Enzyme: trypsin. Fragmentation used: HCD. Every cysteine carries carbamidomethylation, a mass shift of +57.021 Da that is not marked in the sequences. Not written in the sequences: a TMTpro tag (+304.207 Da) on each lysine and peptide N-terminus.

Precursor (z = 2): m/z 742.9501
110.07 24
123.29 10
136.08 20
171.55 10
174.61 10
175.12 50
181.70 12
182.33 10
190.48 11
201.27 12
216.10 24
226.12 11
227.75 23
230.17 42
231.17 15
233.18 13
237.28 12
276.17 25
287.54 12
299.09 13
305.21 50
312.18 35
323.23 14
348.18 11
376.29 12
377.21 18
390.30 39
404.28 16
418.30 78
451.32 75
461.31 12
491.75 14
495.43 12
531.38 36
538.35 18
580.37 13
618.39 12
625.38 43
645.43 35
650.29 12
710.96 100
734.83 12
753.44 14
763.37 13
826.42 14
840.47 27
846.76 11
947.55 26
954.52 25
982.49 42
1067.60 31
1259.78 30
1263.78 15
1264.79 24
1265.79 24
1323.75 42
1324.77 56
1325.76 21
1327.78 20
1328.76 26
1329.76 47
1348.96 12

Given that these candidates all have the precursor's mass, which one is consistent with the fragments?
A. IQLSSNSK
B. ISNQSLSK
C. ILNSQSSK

Answer: C
The matched b and y ions number 5 for A, 5 for B and 11 for C.

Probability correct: 0.99
Labelled peaks: 305.21: tag ion, 390.30: a1, 418.30: b1, 451.32: y1, 531.38: b2, 538.35: y2, 625.38: y3, 645.43: b3, 753.44: y4, 840.47: y5, 947.55: b6, 954.52: y6, 1067.60: y7